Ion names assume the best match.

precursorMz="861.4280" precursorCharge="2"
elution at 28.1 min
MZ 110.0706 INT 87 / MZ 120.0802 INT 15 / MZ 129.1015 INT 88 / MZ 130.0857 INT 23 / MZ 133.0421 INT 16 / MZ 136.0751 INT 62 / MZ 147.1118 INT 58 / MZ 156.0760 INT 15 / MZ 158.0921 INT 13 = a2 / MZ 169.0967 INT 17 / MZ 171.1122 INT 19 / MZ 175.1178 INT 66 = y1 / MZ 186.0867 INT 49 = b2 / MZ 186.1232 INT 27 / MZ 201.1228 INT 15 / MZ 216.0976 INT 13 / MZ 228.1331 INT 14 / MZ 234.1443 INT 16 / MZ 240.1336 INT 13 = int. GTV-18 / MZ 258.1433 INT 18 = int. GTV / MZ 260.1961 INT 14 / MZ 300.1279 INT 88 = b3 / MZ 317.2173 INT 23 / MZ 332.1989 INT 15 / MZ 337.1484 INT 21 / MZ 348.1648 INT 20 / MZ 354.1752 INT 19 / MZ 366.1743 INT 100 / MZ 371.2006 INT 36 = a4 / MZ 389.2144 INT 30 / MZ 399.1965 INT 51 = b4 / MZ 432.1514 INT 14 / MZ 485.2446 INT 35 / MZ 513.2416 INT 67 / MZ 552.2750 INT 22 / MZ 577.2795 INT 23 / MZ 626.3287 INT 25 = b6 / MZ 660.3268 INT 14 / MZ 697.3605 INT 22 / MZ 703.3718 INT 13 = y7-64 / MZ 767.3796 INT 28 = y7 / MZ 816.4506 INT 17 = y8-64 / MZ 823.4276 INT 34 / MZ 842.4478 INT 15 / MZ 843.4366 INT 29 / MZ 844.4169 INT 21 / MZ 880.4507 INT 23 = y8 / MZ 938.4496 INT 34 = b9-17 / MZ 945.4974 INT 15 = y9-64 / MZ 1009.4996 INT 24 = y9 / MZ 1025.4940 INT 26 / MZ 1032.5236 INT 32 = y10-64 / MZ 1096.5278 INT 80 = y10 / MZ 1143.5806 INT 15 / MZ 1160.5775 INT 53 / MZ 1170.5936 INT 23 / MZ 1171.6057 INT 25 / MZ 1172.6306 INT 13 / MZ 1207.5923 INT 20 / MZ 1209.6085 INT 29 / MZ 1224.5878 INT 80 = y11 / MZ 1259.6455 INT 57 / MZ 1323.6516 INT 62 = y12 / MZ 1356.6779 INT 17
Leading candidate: ANNVVQSELTM(ox)SGTVR [almost certain, 99%]
PTMs: oxidation on M11; Formula: C69H120N22O27S; Mass error: +0.0 ppm; Backbone bonds with an ion: 9 of 15; Order not fixed by the main ion series: A1-N2, T10-V15

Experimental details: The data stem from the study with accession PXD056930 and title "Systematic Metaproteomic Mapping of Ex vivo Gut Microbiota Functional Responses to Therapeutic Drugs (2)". Sample conditions: organism: human gut metagenome; material: feces (ex vivo cultured gut microbiota). Protease for the digest: trypsin. Setup: Orbitrap Exploris 480, HCD.